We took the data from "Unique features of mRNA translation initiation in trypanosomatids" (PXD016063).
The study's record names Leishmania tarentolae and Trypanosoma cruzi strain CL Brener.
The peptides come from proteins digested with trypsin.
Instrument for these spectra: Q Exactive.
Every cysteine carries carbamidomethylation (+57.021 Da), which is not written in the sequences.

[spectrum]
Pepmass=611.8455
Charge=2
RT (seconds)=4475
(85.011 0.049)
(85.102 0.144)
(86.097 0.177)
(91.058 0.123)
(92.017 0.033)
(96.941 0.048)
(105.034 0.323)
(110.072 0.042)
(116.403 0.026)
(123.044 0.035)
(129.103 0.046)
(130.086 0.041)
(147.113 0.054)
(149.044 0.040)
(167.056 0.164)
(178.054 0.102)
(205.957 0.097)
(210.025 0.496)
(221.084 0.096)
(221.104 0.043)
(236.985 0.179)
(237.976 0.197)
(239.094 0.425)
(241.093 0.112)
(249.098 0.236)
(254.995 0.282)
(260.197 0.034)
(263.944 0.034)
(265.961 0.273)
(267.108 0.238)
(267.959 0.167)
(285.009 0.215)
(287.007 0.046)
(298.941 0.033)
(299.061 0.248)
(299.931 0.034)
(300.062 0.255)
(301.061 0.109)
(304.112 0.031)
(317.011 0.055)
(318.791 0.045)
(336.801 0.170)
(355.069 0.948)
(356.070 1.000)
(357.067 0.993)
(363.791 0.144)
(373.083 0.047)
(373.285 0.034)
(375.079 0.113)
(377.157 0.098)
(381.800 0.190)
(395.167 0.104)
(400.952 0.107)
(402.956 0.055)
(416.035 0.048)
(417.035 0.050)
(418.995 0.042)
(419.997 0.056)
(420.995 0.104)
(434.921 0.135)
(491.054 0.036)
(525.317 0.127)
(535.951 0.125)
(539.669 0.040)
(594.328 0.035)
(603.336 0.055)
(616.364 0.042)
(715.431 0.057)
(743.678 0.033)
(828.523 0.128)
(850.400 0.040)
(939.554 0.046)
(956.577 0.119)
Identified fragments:
y_1 +K: 147.11
y_2 +I: 260.20
y_3 +L: 373.29
y_5 +DQ: 616.36
y_6 +V: 715.43
y_7 +I: 828.52
y_8 +Q: 956.58
b_2 +EH: 267.11
b_3 +Q: 395.17
b_7: 850.40
y_1-H2O: 129.10
y_1-NH3: 130.09
y_8-NH3: 939.55
b_2-H2O: 249.10
b_3-H2O: 377.16
precursor-NH3(2+): 603.34
immonium L/I: 86.10
immonium H: 110.07
Proposed sequence: EHQIVDQLIK (confidence 0.90)
Modified residues: none; Elemental formula: C54H91N15O17; Precursor error: +3.8 ppm; Share of listed intensity explained: 15%; Backbone bonds with an ion: 7 of 9; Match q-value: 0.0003; Protein match: Small ribosomal subunit protein uS5 (Tc00.1047053503833.40, Q4DIZ9); Position in protein: 70-79